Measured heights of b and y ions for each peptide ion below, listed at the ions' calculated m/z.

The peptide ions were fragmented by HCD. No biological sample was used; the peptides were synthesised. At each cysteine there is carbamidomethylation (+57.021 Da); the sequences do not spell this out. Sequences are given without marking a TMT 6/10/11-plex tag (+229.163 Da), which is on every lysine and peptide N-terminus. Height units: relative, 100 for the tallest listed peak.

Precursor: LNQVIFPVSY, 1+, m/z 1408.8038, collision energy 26
[343.254,4%] [b1]
[457.297,5%] [b2]
[465.234,4%] [y4]
[585.356,17%] [b3]
[612.303,5%] [y5]
[684.424,45%] [b4]
[797.508,87%] [b5]
[944.577,100%] [b6]
[1041.629,2%] [b7]
[1140.698,10%] [b8]
[1227.730,4%] [b9]

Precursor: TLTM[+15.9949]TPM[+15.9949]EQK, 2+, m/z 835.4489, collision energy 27
[331.218,59%] [b1]
[376.276,59%] [y1]
[439.236,5%] [y5^2+]
[444.302,75%] [b2]
[504.334,63%] [y2]
[545.350,52%] [b3]
[633.377,14%] [y3]
[670.344,11%] [y9^2+]
[692.385,38%] [b4]
[793.433,100%] [b5]
[877.465,93%] [y5]
[978.513,31%] [y6]
[1125.548,13%] [y7]
[1166.563,12%] [b8]
[1226.596,17%] [y8]
[1294.622,14%] [b9]
[1339.680,10%] [y9]

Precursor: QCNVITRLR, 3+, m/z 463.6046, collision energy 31
[175.119,67%] [y1]
[222.656,3%] [y3^2+]
[273.180,8%] [y4^2+]
[288.203,11%] [y2]
[329.722,9%] [y5^2+]
[358.229,31%] [b1]
[379.256,5%] [y6^2+]
[436.277,6%] [y7^2+]
[516.293,22%] [y8^2+]
[518.259,32%] [b2]
[545.352,30%] [y4]
[551.305,48%] [b7^2+]
[607.847,28%] [b8^2+]
[632.302,100%] [b3]
[658.436,24%] [y5]
[731.371,52%] [b4]
[757.504,4%] [y6]
[844.455,6%] [b5]
[871.547,2%] [y7]
[945.503,2%] [b6]
[1031.578,3%] [y8]

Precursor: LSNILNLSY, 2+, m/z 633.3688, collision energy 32
[182.081,13%] [y1]
[269.113,21%] [y2]
[343.254,2%] [b1]
[382.197,2%] [y3]
[430.286,2%] [b2]
[544.329,29%] [b3]
[657.413,100%] [b4]
[770.497,53%] [b5]
[884.540,94%] [b6]
[997.624,19%] [b7]
[1084.656,3%] [b8]

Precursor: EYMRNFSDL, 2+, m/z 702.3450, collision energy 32
[132.102,2%] [y1]
[247.129,4%] [y2]
[334.161,1%] [y3]
[359.213,9%] [b1]
[405.212,7%] [b4^2+]
[462.234,5%] [b5^2+]
[522.276,6%] [b2]
[535.768,3%] [b6^2+]
[579.284,7%] [b7^2+]
[636.798,100%] [b8^2+]
[653.317,7%] [b3]
[751.373,1%] [y6]
[809.418,1%] [b4]
[882.414,2%] [y7]
[1045.477,6%] [y8]

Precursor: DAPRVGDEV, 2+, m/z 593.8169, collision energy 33
[118.086,1%] [y1]
[247.129,1%] [y2]
[335.198,8%] [b4^2+]
[345.197,26%] [b1]
[384.732,2%] [b5^2+]
[413.243,1%] [b6^2+]
[416.234,9%] [b2]
[470.756,100%] [b7^2+]
[518.246,1%] [y5]
[535.277,19%] [b8^2+]
[771.400,6%] [y7]
[842.437,20%] [y8]

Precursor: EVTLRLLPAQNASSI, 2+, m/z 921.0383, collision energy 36
[132.102,8%] [y1]
[219.134,26%] [y2]
[306.166,9%] [y3]
[359.213,61%] [b1]
[458.281,26%] [b2]
[491.246,3%] [y5]
[527.845,19%] [b7^2+]
[559.329,16%] [b3]
[576.371,11%] [b8^2+]
[611.890,11%] [b9^2+]
[619.305,3%] [y6]
[672.413,9%] [b4]
[675.919,40%] [b10^2+]
[732.940,100%] [b11^2+]
[768.459,60%] [b12^2+]
[787.394,24%] [y8]
[811.975,48%] [b13^2+]
[828.514,14%] [b5]
[855.491,16%] [b14^2+]
[900.479,4%] [y9]
[941.598,10%] [b6]
[1054.682,37%] [b7]
[1169.664,3%] [y11]
[1222.772,7%] [b9]
[1282.748,3%] [y12]
[1350.831,6%] [b10]
[1383.795,5%] [y13]
[1464.874,2%] [b11]
[1482.864,4%] [y14]